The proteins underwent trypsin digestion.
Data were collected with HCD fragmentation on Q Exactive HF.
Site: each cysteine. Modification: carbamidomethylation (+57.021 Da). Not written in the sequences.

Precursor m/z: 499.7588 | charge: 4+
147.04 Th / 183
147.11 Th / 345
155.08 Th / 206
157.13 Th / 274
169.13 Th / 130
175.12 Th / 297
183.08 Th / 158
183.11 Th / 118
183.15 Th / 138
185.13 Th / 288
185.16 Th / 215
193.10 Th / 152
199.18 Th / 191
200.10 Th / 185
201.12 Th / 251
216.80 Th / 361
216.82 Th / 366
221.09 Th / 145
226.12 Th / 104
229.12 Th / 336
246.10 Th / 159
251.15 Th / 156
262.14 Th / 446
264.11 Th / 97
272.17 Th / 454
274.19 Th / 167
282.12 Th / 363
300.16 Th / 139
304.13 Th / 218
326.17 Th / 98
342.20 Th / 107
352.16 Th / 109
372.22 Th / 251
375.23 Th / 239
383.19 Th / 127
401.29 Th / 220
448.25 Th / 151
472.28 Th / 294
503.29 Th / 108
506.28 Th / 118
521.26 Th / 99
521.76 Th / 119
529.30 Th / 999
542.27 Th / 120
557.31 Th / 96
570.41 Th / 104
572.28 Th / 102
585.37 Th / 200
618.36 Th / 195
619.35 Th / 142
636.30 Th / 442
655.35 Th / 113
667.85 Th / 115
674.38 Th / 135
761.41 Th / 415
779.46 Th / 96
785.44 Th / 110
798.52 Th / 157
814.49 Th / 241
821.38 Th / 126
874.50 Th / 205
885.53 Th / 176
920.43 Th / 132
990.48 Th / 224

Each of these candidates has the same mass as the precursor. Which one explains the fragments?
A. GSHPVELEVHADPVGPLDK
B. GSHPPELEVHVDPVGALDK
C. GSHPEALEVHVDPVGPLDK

C.

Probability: 0.99
Labelled peaks:
mz,ion
147.11,y1
262.14,y2
375.23,y3
472.28,y4
529.30,y5
282.12,b3
821.38,b8
920.43,b9
636.30,b12^2
264.11,b3-H2O
326.17,PLD internal
342.20,LEV internal
383.19,GPLD internal